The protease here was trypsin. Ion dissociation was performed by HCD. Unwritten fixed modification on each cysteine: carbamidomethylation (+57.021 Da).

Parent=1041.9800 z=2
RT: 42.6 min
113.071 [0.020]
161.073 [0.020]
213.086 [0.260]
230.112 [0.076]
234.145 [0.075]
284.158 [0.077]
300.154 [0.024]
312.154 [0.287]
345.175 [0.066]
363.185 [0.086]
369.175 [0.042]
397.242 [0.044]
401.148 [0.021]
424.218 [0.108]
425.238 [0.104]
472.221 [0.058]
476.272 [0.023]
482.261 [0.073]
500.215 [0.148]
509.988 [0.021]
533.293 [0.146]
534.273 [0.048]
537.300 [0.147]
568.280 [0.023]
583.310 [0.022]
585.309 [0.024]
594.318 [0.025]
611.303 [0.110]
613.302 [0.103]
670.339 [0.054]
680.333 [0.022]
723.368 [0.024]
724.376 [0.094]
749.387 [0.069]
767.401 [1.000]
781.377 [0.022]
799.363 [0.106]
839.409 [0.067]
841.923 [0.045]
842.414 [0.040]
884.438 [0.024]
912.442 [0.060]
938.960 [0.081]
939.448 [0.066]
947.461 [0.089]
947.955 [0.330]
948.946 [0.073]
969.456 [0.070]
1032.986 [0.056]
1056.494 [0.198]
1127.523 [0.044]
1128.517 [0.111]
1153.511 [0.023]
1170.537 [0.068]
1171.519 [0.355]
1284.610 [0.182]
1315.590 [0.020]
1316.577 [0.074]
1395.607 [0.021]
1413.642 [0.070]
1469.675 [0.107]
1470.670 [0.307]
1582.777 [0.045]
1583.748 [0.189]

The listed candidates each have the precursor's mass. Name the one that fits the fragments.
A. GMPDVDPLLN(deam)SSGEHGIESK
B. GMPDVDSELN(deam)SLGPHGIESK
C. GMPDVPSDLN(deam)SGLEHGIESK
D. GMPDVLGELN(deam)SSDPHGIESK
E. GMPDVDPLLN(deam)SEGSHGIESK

Best fit: D

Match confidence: high, 99%
Fragment ions: 161.073 -> a2+, 213.086 -> internal PD, 234.145 -> y2+, 300.154 -> internal LGE, 312.154 -> internal PDV, 345.175 -> y3-H2O+, 363.185 -> y3+, 401.148 -> b4+, 425.238 -> internal PDVL, 472.221 -> a5+, 476.272 -> y4+, 482.261 -> internal PDVLG, 500.215 -> b5+, 533.293 -> y5+, 585.309 -> a6+, 611.303 -> internal PDVLGE, 613.302 -> b6+, 670.339 -> y6+, 749.387 -> y7-H2O+, 767.401 -> y7+, 799.363 -> b8+, 841.923 -> y16++, 912.442 -> b9+, 938.960 -> y18-H2O++, 939.448 -> y18-NH3++, 947.955 -> y18++, 969.456 -> y9+, 1032.986 -> p-H2O++, 1056.494 -> y10+, 1153.511 -> y11-H2O+, 1171.519 -> y11+, 1284.610 -> y12+, 1316.577 -> b13+, 1395.607 -> b14-H2O+, 1470.670 -> y14+, 1583.748 -> y15+